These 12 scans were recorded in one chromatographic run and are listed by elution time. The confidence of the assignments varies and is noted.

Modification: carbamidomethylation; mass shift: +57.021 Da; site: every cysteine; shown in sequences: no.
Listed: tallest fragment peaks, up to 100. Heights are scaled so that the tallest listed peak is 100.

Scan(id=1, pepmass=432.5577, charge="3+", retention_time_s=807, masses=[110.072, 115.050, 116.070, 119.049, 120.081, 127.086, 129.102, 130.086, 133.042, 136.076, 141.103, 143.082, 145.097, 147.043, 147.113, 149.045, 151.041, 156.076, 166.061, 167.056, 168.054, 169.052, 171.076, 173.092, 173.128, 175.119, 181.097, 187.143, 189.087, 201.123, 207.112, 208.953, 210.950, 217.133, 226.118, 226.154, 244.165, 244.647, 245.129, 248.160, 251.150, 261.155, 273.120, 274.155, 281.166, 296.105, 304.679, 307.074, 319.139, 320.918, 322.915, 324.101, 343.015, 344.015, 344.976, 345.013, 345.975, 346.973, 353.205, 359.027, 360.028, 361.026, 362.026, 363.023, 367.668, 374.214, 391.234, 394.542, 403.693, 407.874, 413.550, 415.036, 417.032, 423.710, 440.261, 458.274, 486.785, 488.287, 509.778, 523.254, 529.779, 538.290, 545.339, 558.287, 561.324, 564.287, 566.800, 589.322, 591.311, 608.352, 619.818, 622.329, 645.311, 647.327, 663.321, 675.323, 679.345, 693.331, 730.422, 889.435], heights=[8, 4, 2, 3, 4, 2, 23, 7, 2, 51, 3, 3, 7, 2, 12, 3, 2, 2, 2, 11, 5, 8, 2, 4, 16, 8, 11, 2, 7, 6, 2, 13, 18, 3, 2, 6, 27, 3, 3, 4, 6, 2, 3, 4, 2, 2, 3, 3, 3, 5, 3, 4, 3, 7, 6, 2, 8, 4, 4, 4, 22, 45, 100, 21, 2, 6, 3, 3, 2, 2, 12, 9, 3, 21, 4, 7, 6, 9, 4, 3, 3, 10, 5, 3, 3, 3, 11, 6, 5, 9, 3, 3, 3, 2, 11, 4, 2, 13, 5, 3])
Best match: YCKNK[GG]PFPK [uncertain]; or YCK[GG]NKPFPK [outside chance]
Protein: 60s ribosomal protein l10 (A0A0F7SYR7)
Fragment assignments for the first candidate: imm F 120.081; y1-H2O+ 129.102; y1-NH3+ 130.086; imm C(cam) 133.042; imm Y 136.076; y1+ 147.113; y2-H2O+ 226.154; y2+ 244.165; y4++ 244.647; a2+ 296.105; b2+ 324.101; y3+ 391.234; y7++ 486.785; y4+ 488.287; y8-NH3++ 558.287; y8++ 566.800; y5+ 730.422

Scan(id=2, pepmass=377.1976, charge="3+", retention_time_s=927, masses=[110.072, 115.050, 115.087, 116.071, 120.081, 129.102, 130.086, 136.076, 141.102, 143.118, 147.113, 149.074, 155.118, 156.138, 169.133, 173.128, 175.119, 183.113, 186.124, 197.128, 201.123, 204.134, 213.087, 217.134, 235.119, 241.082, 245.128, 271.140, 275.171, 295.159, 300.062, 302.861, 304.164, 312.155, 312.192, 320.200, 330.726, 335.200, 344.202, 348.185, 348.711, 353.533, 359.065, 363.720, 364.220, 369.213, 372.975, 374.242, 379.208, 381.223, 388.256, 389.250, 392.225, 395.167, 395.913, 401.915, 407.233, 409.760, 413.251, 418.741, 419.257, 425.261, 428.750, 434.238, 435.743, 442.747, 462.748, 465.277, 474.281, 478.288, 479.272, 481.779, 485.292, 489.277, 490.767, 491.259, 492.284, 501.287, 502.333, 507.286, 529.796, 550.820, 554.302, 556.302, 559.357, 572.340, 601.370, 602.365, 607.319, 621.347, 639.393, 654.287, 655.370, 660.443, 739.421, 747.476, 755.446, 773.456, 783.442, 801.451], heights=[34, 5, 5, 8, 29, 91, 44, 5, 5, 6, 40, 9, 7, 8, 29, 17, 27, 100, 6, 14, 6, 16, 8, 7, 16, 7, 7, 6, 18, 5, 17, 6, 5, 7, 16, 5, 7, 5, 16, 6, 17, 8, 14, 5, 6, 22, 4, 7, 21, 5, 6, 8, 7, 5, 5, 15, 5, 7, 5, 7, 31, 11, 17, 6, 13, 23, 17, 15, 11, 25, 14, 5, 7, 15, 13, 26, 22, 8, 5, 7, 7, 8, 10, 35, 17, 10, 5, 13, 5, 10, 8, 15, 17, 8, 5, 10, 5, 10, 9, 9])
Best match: MQSSHGLK[GG]K [secure]
Protein: Synaptic vesicle transporter SVOP and related transporters (Major facilitator superfamily) (A0A0F7SPV3)
Order taken from the database: M1-Q2
Fragment assignments: imm H 110.072; y1-H2O+ 129.102; y1-NH3+ 130.086; y1+ 147.113; y5++ 348.711; y2+ 389.250; y6++ 392.225; y7++ 435.743; y8-H2O++ 490.767; y8-NH3++ 491.259; y3+ 502.333; y4+ 559.357; y6+ 783.442

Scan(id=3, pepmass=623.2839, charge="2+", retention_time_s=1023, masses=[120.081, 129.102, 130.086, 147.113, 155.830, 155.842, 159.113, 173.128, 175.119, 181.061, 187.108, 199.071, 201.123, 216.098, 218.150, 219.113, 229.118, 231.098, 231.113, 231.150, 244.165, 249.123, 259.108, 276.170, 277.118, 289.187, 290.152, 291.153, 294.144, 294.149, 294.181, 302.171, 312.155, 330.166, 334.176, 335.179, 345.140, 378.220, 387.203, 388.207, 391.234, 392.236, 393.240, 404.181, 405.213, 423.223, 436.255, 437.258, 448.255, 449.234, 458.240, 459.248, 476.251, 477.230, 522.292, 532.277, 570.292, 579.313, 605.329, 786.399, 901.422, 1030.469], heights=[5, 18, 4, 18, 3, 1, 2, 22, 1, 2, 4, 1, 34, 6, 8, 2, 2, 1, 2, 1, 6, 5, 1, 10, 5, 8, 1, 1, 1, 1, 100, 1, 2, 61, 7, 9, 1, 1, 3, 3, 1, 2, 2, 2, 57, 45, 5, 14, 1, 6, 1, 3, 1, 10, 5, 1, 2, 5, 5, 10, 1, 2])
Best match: SQEDPGEVDAAK [secure]
Protein: Succinate--CoA ligase [ADP-forming] subunit beta, mitochondrial (A0A0F7SWJ9)
Order taken from the database: S1-Q2, P5-D9
Fragment assignments: y1-H2O+ 129.102; y1-NH3+ 130.086; y1+ 147.113; b2-NH3+ 199.071; y2-NH3+ 201.123; b2+ 216.098; y2+ 218.150; y3+ 289.187; b3+ 345.140; y8+ 786.399; y9+ 901.422; y10+ 1030.469

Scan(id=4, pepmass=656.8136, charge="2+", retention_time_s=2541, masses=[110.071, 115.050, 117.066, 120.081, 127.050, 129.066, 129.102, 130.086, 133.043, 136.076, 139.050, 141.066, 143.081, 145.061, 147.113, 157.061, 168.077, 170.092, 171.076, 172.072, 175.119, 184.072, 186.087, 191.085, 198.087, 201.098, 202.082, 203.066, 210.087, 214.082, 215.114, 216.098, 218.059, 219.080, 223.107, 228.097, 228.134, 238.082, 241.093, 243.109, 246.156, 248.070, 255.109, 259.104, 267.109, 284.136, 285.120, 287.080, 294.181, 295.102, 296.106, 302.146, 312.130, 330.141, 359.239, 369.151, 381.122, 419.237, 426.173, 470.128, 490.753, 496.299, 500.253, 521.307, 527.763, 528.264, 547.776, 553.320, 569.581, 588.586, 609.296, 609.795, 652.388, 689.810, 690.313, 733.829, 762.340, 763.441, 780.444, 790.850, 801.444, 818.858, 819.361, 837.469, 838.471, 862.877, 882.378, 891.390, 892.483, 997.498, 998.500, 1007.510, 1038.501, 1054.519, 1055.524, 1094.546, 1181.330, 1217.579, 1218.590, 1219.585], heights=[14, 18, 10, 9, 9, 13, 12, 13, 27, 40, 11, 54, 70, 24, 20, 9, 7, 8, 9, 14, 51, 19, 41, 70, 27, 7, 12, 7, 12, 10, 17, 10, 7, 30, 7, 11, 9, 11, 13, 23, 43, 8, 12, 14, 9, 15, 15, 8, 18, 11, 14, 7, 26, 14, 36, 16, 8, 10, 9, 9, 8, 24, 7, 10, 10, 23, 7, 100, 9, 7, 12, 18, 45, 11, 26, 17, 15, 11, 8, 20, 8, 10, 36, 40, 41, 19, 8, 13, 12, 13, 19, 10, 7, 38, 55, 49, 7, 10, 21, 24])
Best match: SMSDEK[GG]NLFK [probable]
Protein: Amphiphysin (A0A0F7SMS8)
Order taken from the database: S1-M2, N7-L8
Fragment assignments: imm F 120.081; y1-H2O+ 129.102; y1-NH3+ 130.086; y1+ 147.113; a2+ 191.085; b2+ 219.080; y2+ 294.181; y4+ 521.307; y8++ 547.776; y5+ 763.441; y6+ 892.483; y7+ 1007.510; y8+ 1094.546
Probably mixed in: GGAGSGGGSCYGCGQVGHLAR/3 at m/z 655.62, with b2+ 115.050; y1+ 175.119; b3+ 186.087; b4+ 243.109; y2+ 246.156; b5+ 330.141; y3+ 359.239; y4+ 496.299; y5+ 553.320; y6+ 652.388; y7+ 780.444; y8+ 837.469; y9+ 997.498; y10+ 1054.519; y11+ 1217.579

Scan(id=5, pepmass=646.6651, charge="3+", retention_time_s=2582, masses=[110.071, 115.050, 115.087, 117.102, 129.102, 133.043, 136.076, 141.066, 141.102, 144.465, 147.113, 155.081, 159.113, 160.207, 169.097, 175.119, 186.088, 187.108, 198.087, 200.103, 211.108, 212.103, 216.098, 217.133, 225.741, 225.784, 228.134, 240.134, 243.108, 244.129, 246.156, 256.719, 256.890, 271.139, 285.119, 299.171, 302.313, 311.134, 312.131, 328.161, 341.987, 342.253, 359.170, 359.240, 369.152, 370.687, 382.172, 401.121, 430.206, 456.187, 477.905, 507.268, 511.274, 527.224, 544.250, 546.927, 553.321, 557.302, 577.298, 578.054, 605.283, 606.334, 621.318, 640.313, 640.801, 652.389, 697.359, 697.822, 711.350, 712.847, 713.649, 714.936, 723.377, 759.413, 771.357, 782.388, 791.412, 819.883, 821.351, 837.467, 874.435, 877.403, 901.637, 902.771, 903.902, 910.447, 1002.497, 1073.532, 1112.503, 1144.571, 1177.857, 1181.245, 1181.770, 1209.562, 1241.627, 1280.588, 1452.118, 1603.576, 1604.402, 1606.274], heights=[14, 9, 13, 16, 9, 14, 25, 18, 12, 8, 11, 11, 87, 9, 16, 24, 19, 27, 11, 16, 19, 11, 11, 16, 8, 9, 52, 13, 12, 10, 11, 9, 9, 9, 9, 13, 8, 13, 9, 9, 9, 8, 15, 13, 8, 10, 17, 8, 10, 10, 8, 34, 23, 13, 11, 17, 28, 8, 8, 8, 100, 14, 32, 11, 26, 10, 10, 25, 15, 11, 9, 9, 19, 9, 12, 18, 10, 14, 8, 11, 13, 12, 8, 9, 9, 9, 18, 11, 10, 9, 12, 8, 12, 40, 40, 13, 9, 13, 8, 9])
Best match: VQAQGAAAPAAGADASFHAVK [secure]
Protein: RRM motif-containing protein (A0A0F7SUJ4)
Order taken from the database: V1-Q2, Q4-A8, G12-A13, A15-H18, A19-V20
Fragment assignments: imm H 110.071; y1-H2O+ 129.102; y1+ 147.113; y3++ 159.113; int(GAA) 200.103; b2-NH3+ 211.108; b2+ 228.134; int(AAP) 240.134; int(GAAA) 271.139; b3+ 299.171; int(QAQ) 328.161; y13++ 621.318; b8+ 697.359; y7+ 759.413; y8+ 874.435; y10+ 1002.497; y11+ 1073.532; y12+ 1144.571; y13+ 1241.627
Probably mixed in: SVGGPFNAPSDQAAEHAQR/3 at m/z 646.97, with y1+ 175.119; b2+ 187.108; b3+ 244.129; y4+ 511.274; y5+ 640.313; y6+ 711.350; y7+ 782.388; y8+ 910.447; y10+ 1112.503; y11+ 1209.562; y12+ 1280.588

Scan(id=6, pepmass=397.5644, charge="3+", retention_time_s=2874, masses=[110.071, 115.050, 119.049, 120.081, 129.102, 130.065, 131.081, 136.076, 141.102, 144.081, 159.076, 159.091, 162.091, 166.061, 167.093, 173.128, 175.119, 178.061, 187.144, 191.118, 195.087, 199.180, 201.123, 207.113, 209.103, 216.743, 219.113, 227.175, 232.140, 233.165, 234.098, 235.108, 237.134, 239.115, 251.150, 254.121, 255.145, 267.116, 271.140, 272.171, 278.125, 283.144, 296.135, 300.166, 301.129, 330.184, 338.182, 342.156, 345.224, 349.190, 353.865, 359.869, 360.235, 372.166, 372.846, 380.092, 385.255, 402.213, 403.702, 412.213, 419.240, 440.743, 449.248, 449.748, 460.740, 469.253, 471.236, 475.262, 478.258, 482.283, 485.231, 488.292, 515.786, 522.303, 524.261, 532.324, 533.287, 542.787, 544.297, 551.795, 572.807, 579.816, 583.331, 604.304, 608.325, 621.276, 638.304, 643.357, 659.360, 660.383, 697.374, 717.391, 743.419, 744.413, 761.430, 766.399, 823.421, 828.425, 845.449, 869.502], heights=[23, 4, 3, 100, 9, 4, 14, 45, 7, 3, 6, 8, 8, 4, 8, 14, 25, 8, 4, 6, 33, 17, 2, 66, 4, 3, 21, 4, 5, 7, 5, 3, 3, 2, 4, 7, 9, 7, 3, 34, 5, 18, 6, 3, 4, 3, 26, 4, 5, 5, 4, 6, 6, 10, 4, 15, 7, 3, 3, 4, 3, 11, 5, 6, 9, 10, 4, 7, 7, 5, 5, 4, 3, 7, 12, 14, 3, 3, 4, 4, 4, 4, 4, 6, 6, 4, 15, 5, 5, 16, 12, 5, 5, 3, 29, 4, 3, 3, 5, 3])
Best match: IHAPIHSIFR [secure]
Protein: Cyp51F1 (CYP51, A0A0F6RA04)
Order taken from the database: A3-P4, S7-I8
Fragment assignments: imm H 110.071; imm F 120.081; y1+ 175.119; b2+ 251.150; y5++ 330.184; y9+++ 359.869; b4+ 419.240; y4+ 522.303; b5+ 532.324; y5+ 659.360; b8+ 869.502

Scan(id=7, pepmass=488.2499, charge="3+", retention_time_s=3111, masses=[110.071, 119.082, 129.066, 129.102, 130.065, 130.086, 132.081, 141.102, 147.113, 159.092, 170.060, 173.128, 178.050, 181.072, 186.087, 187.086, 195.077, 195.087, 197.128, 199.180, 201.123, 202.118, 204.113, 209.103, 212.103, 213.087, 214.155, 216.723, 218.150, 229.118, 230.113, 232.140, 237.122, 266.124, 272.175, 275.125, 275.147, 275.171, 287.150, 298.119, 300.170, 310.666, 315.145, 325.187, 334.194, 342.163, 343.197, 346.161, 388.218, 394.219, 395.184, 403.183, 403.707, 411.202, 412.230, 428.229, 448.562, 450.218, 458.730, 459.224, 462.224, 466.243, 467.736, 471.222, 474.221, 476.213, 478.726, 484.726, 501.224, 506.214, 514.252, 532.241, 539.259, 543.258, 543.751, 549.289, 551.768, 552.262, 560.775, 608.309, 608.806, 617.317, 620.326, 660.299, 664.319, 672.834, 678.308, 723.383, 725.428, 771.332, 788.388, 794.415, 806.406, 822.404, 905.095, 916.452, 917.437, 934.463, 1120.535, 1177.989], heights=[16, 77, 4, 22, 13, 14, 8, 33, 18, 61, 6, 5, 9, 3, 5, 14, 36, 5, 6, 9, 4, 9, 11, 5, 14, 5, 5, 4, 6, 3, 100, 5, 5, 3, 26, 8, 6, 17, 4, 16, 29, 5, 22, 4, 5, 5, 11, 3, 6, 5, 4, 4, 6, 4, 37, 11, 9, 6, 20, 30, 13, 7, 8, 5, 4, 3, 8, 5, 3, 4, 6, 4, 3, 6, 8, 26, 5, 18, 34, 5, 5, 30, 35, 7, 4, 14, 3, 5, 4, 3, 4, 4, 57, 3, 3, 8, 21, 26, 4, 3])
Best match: TQLWQWAHHGAK [secure]
Order taken from the database: T1-Q2
Fragment assignments: imm H 110.071; int(GA) 129.066; y1-H2O+ 129.102; y1-NH3+ 130.086; y1+ 147.113; imm W 159.092; int(HG) 195.087; y2-NH3+ 201.123; a2+ 202.118; int(AH) 209.103; b2-H2O+ 212.103; b2-NH3+ 213.087; y2+ 218.150; b2+ 230.113; int(HGA) 266.124; int(LW-CO) 272.175; int(HH) 275.125; y5++ 275.147; y3+ 275.171; int(WQ-CO) 287.150; int(LW) 300.170; y6++ 310.666; int(WQ) 315.145; b3-H2O+ 325.187; b3+ 343.197; int(AHH) 346.161; y4-H2O+ 394.219; int(WAH) 395.184; int(AHHG) 403.183; y7++ 403.707; y4+ 412.230; int(QLW) 428.229; y8-NH3++ 459.224; y8++ 467.736; int(WQW) 501.224; int(WAHH) 532.241; y5+ 549.289; y9-NH3++ 552.262; y9++ 560.775; y10-NH3++ 608.806; y10++ 617.317; y6+ 620.326; y11-NH3++ 672.834; y7+ 806.406; y8-NH3+ 917.437; y8+ 934.463; y9+ 1120.535

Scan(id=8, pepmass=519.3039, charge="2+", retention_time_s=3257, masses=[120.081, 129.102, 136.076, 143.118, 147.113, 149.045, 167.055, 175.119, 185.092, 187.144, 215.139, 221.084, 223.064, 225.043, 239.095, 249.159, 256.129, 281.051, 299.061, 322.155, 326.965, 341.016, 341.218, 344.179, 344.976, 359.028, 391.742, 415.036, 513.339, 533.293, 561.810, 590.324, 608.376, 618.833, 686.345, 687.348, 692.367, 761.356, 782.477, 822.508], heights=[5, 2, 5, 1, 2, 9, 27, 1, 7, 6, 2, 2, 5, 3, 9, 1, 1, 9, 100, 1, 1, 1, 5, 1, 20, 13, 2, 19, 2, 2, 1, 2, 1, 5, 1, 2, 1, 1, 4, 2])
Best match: [Acetyl]-AAAPATPVLGK [probable]
Protein: UDP-glucuronate decarboxylase (A0A0F7SHV6)
Order taken from the database: A1-A2, P4-T6, P7-G10
Fragment assignments: y1-H2O+ 129.102; y1+ 147.113; b2+ 185.092; b3+ 256.129; y8++ 391.742; y5+ 513.339; y8+ 782.477

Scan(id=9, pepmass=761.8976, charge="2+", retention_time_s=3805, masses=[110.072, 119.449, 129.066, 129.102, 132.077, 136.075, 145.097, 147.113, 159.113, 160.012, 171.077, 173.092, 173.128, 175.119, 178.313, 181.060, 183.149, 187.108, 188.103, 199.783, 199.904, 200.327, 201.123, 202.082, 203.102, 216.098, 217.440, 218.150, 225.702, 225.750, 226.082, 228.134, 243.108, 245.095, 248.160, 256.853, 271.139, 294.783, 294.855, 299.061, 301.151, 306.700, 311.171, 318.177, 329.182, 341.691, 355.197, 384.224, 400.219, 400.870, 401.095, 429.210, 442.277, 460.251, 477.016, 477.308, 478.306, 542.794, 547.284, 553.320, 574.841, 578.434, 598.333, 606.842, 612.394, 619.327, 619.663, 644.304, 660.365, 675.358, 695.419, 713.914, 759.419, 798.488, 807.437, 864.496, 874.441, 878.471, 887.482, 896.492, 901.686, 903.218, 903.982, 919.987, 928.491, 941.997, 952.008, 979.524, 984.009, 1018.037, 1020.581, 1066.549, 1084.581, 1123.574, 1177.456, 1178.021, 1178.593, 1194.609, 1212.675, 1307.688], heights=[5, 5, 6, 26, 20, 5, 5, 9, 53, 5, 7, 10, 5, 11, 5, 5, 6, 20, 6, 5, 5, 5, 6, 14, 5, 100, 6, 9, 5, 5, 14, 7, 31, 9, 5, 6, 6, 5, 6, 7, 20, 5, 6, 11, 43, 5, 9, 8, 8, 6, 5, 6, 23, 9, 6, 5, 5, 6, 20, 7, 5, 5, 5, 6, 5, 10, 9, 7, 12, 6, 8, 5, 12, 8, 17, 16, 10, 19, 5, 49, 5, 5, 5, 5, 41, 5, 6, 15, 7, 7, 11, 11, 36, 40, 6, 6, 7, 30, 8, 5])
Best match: TNLAGSTAFLSNQAK [secure]
Protein: Glycoside hydrolase (A0A0F7SHS2)
Order taken from the database: T1-N2, N12-Q13
Fragment assignments: y1-H2O+ 129.102; y1+ 147.113; a2+ 188.103; y2-NH3+ 201.123; b2+ 216.098; y2+ 218.150; b3-H2O+ 311.171; b3+ 329.182; b4+ 400.219; y4+ 460.251; y5+ 547.284; y6+ 660.365; y7+ 807.437; y8+ 878.471; y9+ 979.524; y10+ 1066.549; y11+ 1123.574; y12+ 1194.609; y13+ 1307.688
Probably mixed in: SVNQPM[Oxidation]QTGIKPIDAM[Oxidation]VPIGR/3 at m/z 762.07, with y1+ 175.119; b2+ 187.108; b3+ 301.151; b4+ 429.210; y4+ 442.277; y7+ 759.419; y8+ 874.441; y10+ 1084.581; y11+ 1212.675

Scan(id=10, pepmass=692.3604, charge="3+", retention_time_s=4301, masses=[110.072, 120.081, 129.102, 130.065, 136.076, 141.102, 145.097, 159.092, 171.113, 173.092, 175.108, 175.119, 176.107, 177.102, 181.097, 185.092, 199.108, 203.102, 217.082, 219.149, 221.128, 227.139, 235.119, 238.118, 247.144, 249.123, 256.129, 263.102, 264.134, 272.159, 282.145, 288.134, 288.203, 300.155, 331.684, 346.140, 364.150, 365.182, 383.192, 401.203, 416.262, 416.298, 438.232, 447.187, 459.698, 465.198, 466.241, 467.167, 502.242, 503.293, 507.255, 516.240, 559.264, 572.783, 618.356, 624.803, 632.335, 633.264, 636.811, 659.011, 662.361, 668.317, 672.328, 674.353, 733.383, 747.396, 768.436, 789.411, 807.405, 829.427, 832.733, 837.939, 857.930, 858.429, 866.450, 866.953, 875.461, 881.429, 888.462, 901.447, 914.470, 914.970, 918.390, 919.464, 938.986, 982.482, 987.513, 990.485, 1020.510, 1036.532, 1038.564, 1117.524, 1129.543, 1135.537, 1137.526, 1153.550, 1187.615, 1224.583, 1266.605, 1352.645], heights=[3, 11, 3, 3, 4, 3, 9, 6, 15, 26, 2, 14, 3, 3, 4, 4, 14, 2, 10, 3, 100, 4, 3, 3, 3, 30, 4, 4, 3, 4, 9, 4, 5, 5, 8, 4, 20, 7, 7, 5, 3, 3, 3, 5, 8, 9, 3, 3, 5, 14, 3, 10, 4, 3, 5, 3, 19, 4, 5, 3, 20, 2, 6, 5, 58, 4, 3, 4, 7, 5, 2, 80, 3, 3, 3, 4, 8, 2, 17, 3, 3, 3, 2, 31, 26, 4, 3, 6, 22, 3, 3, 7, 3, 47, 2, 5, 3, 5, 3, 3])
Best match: TPTTPSFRPNSNIPVGSFR [secure]
Protein: non-specific serine/threonine protein kinase (A0A0F7ST32)
Order taken from the database: S6-R8, P9-I13, P14-V15, G16-F18
Fragment assignments: imm F 120.081; a2+ 171.113; y1+ 175.119; b2-H2O+ 181.097; b2+ 199.108; a3+ 272.159; b3-H2O+ 282.145; b3+ 300.155; y6++ 331.684; b4-H2O+ 383.192; b4+ 401.203; y4+ 466.241; y6+ 662.361; y14++ 789.411; y15-NH3++ 829.427; y15++ 837.939; b8+ 888.462; y17++ 938.986; y18++ 987.513; y11+ 1187.615
Probably mixed in: TFDTWTESQLR/2 at m/z 692.33, with b2+ 249.123; y2+ 288.203; b3+ 364.150; y3+ 416.262; b4+ 465.198; y4+ 503.293; y5+ 632.335; y6+ 733.383; y7+ 919.464; y8+ 1020.510; y9+ 1135.537

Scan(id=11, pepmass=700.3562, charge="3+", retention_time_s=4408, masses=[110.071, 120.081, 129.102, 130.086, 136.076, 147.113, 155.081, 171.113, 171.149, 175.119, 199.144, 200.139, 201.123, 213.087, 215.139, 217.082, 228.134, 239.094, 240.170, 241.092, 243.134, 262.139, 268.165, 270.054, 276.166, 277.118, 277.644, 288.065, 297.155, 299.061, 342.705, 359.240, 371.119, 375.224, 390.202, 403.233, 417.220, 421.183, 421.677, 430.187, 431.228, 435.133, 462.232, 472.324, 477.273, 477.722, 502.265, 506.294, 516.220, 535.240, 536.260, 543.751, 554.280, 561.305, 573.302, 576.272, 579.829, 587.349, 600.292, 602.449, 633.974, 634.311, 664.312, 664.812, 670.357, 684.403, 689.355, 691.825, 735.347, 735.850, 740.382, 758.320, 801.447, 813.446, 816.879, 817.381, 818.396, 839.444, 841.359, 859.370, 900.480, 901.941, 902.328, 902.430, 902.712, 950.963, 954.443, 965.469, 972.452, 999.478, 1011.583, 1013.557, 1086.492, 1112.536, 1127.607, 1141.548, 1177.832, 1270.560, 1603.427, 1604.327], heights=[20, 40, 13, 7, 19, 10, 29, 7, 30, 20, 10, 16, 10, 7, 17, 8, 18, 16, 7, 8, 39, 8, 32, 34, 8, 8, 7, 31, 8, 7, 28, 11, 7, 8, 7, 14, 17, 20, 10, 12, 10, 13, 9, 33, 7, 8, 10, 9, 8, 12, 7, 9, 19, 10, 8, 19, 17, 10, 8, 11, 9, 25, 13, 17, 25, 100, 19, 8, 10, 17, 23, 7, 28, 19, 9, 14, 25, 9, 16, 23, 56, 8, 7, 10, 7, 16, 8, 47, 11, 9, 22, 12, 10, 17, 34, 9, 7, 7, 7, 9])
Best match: YSHQQNTINLSEPDILAR [secure]
Protein: Eukaryotic translation initiation factor 3 subunit A (TIF32, A0A0F7SLV8)
Order taken from the database: Y1-Q4, Q5-N6, L16-A17
Fragment assignments: imm H 110.071; imm Y 136.076; y1+ 175.119; y6++ 342.705; y3+ 359.240; b7-H2O++ 421.183; b7-NH3++ 421.677; b7++ 430.187; y4+ 472.324; b8-H2O++ 477.722; b4+ 516.220; b9-NH3++ 535.240; b9++ 543.751; y5+ 587.349; b10++ 600.292; y6+ 684.403; b6+ 758.320; y7+ 813.446; b7-H2O+ 841.359; b7+ 859.370; y8+ 900.480; b8-H2O+ 954.443; b8+ 972.452; y9+ 1013.557; b9+ 1086.492; y10+ 1127.607

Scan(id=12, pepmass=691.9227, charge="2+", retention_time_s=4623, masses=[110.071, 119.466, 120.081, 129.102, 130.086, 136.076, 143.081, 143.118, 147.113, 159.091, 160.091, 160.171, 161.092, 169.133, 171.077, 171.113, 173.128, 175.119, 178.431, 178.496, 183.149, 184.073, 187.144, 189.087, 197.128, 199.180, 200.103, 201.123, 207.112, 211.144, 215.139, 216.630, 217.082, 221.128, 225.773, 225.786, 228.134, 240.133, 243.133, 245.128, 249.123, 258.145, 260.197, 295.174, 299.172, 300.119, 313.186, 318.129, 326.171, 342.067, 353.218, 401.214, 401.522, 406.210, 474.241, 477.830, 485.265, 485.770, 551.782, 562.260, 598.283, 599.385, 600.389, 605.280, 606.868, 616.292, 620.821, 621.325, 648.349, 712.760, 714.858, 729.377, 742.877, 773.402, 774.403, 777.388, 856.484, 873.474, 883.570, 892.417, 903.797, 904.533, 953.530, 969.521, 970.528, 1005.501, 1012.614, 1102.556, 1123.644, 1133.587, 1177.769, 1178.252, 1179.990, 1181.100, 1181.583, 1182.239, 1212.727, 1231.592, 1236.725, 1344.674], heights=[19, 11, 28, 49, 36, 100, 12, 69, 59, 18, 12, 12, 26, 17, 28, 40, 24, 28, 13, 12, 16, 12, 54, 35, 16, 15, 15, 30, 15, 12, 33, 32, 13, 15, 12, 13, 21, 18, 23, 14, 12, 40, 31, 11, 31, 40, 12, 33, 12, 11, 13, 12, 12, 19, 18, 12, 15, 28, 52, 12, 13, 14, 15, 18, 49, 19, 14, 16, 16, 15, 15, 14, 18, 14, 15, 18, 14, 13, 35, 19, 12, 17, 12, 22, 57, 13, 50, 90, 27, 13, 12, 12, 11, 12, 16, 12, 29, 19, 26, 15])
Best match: GISIESIRPAVLK [secure]
Protein: Glutamate pyruvate transaminase (A0A0F7SS72)
Order taken from the database: G1-I2, S6-R8, A10-V11
Fragment assignments: y1-H2O+ 129.102; y1-NH3+ 130.086; a2+ 143.118; y1+ 147.113; b2+ 171.113; b3-H2O+ 240.133; b3+ 258.145; y2+ 260.197; b4-H2O+ 353.218; y11++ 606.868; b8+ 856.484; y8+ 883.570; b9+ 953.530; y9+ 1012.614; b11+ 1123.644; y11+ 1212.727; b12+ 1236.725

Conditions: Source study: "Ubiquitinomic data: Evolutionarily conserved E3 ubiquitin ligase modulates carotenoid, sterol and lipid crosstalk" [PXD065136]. Sample origin: Phaffia rhodozyma. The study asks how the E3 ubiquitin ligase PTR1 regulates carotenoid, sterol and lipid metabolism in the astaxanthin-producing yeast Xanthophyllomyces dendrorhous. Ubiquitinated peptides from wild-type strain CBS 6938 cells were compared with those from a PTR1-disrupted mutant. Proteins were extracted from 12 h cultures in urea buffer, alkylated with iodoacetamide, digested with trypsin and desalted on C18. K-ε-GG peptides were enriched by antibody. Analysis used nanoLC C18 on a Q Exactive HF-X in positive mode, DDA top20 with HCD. The sample: strain: CBS 6938; material: cells; time: 12 h culture; extract: K-ε-GG ubiquitin remnant peptide enrichment. Enzyme: trypsin. For these measurements the instrument was Q Exactive HF-X and fragmentation was done by HCD.